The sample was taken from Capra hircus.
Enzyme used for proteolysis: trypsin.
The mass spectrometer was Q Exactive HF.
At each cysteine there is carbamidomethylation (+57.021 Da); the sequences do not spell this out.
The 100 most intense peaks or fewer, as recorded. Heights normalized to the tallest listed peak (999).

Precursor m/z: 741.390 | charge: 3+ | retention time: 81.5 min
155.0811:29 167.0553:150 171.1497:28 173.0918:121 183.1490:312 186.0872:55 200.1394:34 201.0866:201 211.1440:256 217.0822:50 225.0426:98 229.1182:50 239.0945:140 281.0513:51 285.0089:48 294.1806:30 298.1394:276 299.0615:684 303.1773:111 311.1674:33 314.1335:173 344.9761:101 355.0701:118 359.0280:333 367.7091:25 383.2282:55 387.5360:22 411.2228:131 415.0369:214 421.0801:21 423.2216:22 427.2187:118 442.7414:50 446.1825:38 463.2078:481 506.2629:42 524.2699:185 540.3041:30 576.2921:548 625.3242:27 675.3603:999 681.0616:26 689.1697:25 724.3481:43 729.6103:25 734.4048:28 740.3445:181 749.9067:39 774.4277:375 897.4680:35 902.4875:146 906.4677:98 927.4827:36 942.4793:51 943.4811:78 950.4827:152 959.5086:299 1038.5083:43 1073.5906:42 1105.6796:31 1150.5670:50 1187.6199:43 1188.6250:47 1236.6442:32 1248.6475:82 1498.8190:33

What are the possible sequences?
AEPLPDTPLTDLGQVVLCQR
Certainty: confident
Lower-ranked matches: -

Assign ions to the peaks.
173.0918: a2
183.1490: internal PL-CO
186.0872: internal GQ
201.0866: b2
211.1440: internal PL
217.0822: internal DT
229.1182: internal DL
298.1394: b3
303.1773: y2
314.1335: internal PDT
383.2282: a4
411.2228: b4
423.2216: internal PLPD
427.2187: internal LPDT
446.1825: y3-NH3
463.2078: y3
524.2699: internal PLPDT
540.3041: internal PLTDL
576.2921: y4
675.3603: y5
724.3481: b7
749.9067: y13^2
774.4277: y6
897.4680: y16-H2O^2
902.4875: y7
906.4677: y16^2
942.4793: y8-NH3
959.5086: y8
1150.5670: b11
1187.6199: y10
1188.6250: y10 iso1

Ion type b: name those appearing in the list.
b2, b3, b4, b7 and b11.

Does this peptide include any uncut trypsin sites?
The peptide contains none.

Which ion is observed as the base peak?
It is y5 at m/z 675.3603: the last 5 residues (VLCQR), charge 1+.

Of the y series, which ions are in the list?
y2, y3, y4, y5, y6, y7, y8, y10, y13 and y16.